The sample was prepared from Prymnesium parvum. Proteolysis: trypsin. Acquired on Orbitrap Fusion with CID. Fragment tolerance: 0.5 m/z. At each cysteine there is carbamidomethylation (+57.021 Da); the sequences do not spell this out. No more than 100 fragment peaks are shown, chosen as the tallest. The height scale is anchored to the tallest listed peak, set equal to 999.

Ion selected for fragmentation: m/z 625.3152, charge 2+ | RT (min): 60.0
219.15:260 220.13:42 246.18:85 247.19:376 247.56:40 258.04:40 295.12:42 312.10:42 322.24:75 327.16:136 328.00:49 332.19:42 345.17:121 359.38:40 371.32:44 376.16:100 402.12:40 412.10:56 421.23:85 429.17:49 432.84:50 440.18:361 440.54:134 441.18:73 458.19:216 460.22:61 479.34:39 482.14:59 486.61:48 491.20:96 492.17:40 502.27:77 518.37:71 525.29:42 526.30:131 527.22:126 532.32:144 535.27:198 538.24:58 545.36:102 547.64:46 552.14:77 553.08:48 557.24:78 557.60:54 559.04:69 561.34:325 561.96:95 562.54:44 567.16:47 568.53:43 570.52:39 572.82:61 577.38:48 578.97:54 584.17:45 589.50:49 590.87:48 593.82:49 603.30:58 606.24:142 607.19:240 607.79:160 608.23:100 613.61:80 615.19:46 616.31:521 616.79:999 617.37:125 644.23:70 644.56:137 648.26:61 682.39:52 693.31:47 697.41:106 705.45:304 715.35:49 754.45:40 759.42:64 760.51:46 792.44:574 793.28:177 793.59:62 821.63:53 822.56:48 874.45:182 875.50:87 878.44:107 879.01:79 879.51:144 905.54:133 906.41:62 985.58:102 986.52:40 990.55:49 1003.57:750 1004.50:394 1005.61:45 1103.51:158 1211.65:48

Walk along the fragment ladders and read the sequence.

For the precursor at m/z 625.3152 in charge state 2+, the neutral mass is 1248.616 Da.

From the C-terminus, the y series, with water plus one proton (19.018) as its origin:
y2 246.18: +227.16 = a mass that would fit A + R, or K/Q + V, or L/I + N
y3 359.38: +113.20 = L/I
y? 644.56: +285.18 = a mass that would fit E + R, or V + W
y? 759.42: +114.86 = D
y? 874.45: +115.03 = D
y? 1003.57: +129.12 = E
Delta (MH+ - last y): 246.05 = a mass that would fit D + M, or F + V, or M(+15.99) + V

b series from the N-terminal end, starting value H+ (1.007):
b2 247.19: +246.18 = a mass that would fit D + M, or F + V, or M(+15.99) + V
b3 376.16: +128.97 = E
b4 491.20: +115.04 = D
b5 606.24: +115.04 = D
b6 693.31: +87.07 = S
b? 1103.51: +410.20 = a stretch of undetermined residues
Subtracting water and the last b ion from MH+: 128.10 = K/Q

b 693.31 plus y 359.38 differs from the neutral mass plus two protons by 197.94 = a mass that would fit P + T, or V + V
b 1103.51 plus y 246.18 differs from the neutral mass plus two protons by 99.06 = V

Sequence with mass gaps: (246.18 Da)EDDS(197.94 Da)LV(K/Q). Any L could be I.

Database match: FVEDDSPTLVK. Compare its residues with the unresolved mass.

Gap 246.18 -> FV (246.137)
Gap 197.94 -> PT (198.100)
Whole peptide: calculated 1248.624 Da, measured 1248.616.

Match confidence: almost certain
Peaks accounted for: 616.79 is prec-H2O++ | 1003.57 is y_9 | 247.19 is b_2 | 219.15 is a_2 | 874.45 is y_8 | 1103.51 is b_10 | 606.24 is b_5 | 644.56 is y_6 | 985.58 is y_9-H2O | 376.16 is b_3 | 491.20 is b_4 | 875.50 is y_8 M+1 | 246.18 is y_2 | 759.42 is y_7 | 693.31 is b_6 | 492.17 is b_4 M+1 | 359.38 is y_3